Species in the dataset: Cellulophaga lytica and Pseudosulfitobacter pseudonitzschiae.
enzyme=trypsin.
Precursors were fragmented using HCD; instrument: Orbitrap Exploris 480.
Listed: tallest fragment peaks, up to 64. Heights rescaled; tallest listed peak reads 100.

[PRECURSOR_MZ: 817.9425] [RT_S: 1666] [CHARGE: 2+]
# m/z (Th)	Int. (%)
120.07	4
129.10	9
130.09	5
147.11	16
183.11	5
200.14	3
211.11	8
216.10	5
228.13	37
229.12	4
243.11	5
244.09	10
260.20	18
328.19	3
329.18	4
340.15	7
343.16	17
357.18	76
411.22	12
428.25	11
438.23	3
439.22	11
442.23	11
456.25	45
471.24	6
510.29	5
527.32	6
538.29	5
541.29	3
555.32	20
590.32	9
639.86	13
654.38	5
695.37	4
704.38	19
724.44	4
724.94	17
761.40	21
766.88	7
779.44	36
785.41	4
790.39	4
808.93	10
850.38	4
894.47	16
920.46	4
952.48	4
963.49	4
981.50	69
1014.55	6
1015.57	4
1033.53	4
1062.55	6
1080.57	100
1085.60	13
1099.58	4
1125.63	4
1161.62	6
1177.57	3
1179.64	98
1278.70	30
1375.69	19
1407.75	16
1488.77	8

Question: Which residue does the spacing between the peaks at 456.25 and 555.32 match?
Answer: The spacing comes out at 99.07. That corresponds to valine (V), residue mass 99.07.

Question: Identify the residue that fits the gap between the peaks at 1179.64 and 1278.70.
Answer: That is a gap of 99.06, so it matches valine (V) (residue mass 99.07).

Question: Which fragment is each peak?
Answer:
y9 1080.57
y10 1179.64
b3 357.18
y8 981.50
b4 456.25
b2 228.13
y6 779.44
y11 1278.70
y13(2+) 761.40
b5 555.32
b12 1375.69
y12(2+) 704.38
y2 260.20
internal NEV 343.16
y7 894.47
y1 147.11
y12 1407.75
y11(2+) 639.86
b4-17 439.22
a4 428.25
internal NEVV 442.23
precursor-18(2+) 808.93
internal NE 244.09
y1-18 129.10
y10(2+) 590.32
b13 1488.77
b2-17 211.11
b3-17 340.15
y10-18 1161.62
a5 527.32
y9-18 1062.55
y1-17 130.09
internal NE-28 216.10
b5-17 538.29
b6 654.38
y8-18 963.49
b10 1099.58
y12-18(2+) 695.37
a3 329.18
internal EV 229.12
internal EVV 328.19
b4-18 438.23
a2 200.14

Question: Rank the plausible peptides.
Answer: {"LNEVVVSDSRFELK": "99%"}

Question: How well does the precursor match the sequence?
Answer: Calculation gives m/z 817.9410, hence an error of +1.8 ppm.